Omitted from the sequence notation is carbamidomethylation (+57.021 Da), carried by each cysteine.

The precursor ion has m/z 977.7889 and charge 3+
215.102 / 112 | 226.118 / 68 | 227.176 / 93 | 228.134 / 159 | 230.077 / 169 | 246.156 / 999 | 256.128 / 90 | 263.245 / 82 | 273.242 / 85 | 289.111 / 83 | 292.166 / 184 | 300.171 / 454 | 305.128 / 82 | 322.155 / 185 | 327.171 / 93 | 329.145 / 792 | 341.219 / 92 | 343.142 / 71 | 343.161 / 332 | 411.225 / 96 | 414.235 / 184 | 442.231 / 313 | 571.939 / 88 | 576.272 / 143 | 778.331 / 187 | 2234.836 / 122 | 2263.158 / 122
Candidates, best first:
- VDNLIIWYKPASSSDDWYSDNTDAR - 90%
Monoisotopic mass: 2930.3359 Da | Protein match: Vitamin B12 transporter BtuB (btuB, A0AAW4ALQ9) | Position in protein: 453-477 | Protein's organism: Vibrio anguillarum | Residues the ladder does not order: V1-D2, I5-Y18, S19-D20, N21-D23, A24-R25
Peaks accounted for: 246.16 y2, 576.27 y5, 778.33 y7, 215.10 b2, 329.15 b3, 442.23 b4, 414.24 a4, 227.18 LI internal, 228.13 NL internal, 230.08 DN internal, 256.13 PAS internal, 292.17 YK internal, 300.17 IW internal, 341.22 NLI internal, 343.16 DNL internal

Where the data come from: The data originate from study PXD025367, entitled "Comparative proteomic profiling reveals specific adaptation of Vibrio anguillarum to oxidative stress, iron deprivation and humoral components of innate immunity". This one is from Vibrio anguillarum. Cultures in LB with 2% salt (LBs20) at 25°C harvested at several OD600 values or grown in M9va with salmon serum; pellet and secretome separated, bead homogenization, TCA precipitation, trypsin digestion, nanoLC-MS/MS on Ultimate 3000 with Q Exactive. The protease here was trypsin. Instrument used: Q Exactive. Fragmentation used: HCD.